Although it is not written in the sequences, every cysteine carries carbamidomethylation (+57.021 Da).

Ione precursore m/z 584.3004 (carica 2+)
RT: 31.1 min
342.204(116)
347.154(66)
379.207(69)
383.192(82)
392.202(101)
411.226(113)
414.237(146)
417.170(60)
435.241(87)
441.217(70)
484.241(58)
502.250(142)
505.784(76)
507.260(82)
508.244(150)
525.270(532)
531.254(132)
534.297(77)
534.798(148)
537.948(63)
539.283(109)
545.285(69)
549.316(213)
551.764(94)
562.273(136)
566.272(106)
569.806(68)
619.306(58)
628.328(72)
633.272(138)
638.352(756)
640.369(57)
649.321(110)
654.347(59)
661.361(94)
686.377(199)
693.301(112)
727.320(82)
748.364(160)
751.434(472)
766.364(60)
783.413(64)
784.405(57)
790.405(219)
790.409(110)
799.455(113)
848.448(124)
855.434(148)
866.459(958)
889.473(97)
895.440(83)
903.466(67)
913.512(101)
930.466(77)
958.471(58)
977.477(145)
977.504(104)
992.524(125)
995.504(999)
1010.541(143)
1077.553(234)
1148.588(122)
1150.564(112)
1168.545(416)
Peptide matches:
  ATQ[+0.9840]DLINYTK | 0.99
Calculated monoisotopic mass: 1166.5819 Da
Bonds covered: 6 of 9
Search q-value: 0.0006
Marked peaks:
| m/z | ion |
|---|---|
| 342.204 | DLI internal |
| 411.226 | y3 |
| 507.260 | y4-H2O |
| 508.244 | y4-NH3 |
| 525.270 | y4 |
| 638.352 | y5 |
| 751.434 | y6 |
| 848.448 | y7-H2O |
| 866.459 | y7 |
| 977.504 | y8-H2O |
| 995.504 | y8 |

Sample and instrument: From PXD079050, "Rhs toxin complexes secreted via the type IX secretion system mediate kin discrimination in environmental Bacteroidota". The material is from Chryseobacterium nematophagum. The digest was prepared with trypsin. Acquired on timsTOF HT.